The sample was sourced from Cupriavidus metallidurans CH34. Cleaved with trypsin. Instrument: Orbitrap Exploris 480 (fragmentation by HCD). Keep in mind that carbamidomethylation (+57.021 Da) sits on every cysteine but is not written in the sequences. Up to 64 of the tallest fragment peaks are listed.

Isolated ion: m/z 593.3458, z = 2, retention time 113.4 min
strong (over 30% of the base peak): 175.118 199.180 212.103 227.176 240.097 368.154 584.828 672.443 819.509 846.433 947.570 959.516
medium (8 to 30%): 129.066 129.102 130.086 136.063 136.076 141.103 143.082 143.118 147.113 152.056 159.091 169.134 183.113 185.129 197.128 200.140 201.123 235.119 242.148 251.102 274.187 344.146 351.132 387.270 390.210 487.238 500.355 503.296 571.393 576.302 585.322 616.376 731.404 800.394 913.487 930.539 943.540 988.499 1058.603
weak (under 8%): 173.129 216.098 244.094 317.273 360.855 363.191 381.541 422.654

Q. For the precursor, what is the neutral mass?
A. M = (m/z − 1.00728) × 2 = 1184.677 Da.

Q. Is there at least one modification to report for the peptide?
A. No, there is none to report.

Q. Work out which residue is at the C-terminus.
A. Arginine [R].

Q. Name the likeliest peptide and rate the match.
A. LLLDDLISQR [high, 99%]

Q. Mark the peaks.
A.
y1 175.12
a2 199.18
b2 227.18
internal-LDD 344.15
y3 390.21
y4 503.30
precursor-NH3^2 584.83
y5 616.38
y6 731.40
y7 846.43
y8 959.52

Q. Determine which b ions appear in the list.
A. b2.